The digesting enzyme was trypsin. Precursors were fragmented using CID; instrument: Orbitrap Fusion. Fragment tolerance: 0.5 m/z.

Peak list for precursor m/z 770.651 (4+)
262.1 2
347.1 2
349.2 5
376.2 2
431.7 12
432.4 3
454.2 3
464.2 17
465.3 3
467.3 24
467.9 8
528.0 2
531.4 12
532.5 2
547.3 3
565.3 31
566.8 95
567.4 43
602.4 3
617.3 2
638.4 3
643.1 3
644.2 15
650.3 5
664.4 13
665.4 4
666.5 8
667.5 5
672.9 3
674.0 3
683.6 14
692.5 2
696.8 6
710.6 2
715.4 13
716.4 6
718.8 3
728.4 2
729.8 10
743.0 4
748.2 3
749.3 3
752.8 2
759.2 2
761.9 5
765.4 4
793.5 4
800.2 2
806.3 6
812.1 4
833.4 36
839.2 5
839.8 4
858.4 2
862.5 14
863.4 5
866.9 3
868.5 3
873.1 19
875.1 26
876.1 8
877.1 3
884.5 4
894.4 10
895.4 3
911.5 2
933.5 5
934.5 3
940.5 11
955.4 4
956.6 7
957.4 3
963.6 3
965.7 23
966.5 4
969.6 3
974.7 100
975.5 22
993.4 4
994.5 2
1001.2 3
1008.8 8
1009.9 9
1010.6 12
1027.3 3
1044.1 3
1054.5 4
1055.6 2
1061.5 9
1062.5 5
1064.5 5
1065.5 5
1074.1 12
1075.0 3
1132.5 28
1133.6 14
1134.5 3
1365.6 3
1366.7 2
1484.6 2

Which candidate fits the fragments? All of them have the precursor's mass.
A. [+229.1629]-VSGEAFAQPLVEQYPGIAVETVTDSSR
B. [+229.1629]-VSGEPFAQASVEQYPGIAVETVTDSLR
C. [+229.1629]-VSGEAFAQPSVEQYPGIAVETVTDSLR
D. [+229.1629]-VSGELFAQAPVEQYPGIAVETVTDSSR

Option D, [+229.1629]-VSGELFAQAPVEQYPGIAVETVTDSSR. b and y ions matched in the spectrum: 16 for A, 1 for B, 2 for C and 23 for D.

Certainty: confident
Peak assignments:
mz,ion
262.1,y2
349.2,y3
464.2,y4
565.3,y5
664.4,y6
765.4,y7
894.4,y8
993.4,y9
1064.5,y10
666.5,y13(2+)
974.7,y18(2+)
1009.9,y19(2+)
1074.1,y20(2+)
602.4,b4
715.4,b5
862.5,b6
933.5,b7
467.3,b7(2+)
1061.5,b8
531.4,b8(2+)
1132.5,b9
566.8,b9(2+)
793.5,b13(2+)
875.1,b14(2+)
1044.1,b18(2+)
547.3,y5-18
965.7,y18-18(2+)
465.3,y4 M+1
665.4,y6 M+1
716.4,b5 M+1
863.4,b6 M+1
895.4,y8 M+1
934.5,b7 M+1
994.5,y9 M+1
1062.5,b8 M+1
1133.6,b9 M+1